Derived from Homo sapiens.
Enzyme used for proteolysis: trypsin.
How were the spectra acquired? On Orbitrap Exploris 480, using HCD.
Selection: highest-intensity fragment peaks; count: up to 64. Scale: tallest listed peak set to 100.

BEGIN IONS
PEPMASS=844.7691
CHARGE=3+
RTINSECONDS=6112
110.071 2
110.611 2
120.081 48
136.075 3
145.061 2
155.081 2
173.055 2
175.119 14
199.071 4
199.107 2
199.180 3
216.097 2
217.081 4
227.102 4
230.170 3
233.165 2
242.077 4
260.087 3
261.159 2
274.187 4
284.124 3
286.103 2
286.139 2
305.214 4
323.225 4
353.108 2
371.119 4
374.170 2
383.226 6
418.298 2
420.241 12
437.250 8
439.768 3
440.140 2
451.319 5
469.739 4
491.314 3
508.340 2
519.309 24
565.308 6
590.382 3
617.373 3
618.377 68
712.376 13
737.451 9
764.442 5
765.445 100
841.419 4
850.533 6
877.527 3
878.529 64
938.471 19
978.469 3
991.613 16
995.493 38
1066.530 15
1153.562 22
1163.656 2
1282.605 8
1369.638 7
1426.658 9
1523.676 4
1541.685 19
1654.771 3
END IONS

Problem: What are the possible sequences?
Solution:
1. [TMTpro]-DVVFLIDGSQ[Deamidated]SAGPEFQYVR	very high

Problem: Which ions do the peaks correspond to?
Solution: 120.081 -> imm. F, 136.075 -> imm. Y, 145.061 -> internal GS, 155.081 -> internal GP, 173.055 -> internal DG, 175.119 -> y(1), 199.071 -> internal SQ[Deamidated]-H2O, 199.107 -> internal PE-CO, 216.097 -> internal SAG, 217.081 -> internal SQ[Deamidated], 227.102 -> internal PE, 233.165 -> internal FL-CO, 242.077 -> internal DGS-H2O, 260.087 -> internal DGS, 261.159 -> internal FL, 274.187 -> y(2), 284.124 -> internal GPE, 286.139 -> internal IDG, 305.214 -> intact tag, 374.170 -> internal PEF, 420.241 -> b(1), 437.250 -> y(3), 469.739 -> y(7)(2+), 491.314 -> a(2), 519.309 -> b(2), 565.308 -> y(4), 590.382 -> a(3), 618.377 -> b(3), 712.376 -> y(5), 737.451 -> a(4), 765.445 -> b(4), 841.419 -> y(6), 850.533 -> a(5), 878.529 -> b(5), 938.471 -> y(7), 978.469 -> y(8)-NH3, 991.613 -> b(6), 995.493 -> y(8), 1066.530 -> y(9), 1153.562 -> y(10), 1163.656 -> b(8), 1282.605 -> y(11), 1369.638 -> y(12), 1426.658 -> y(13), 1523.676 -> y(14)-H2O, 1541.685 -> y(14), 1654.771 -> y(15)

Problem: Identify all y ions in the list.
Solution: y1, y2, y3, y4, y5, y6, y7, y8, y9, y10, y11, y12, y13, y14 and y15.

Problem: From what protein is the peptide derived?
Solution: Collagen alpha-3(VI) chain (COL6A3, P12111), residues 1233 to 1252.

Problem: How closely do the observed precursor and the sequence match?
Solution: With a calculated m/z of 844.7696, the error comes to -0.5 ppm.

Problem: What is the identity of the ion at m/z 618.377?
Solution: The annotation at m/z 618.377 is b(3), which stands for the first 3 residues (DVV), charge 1+.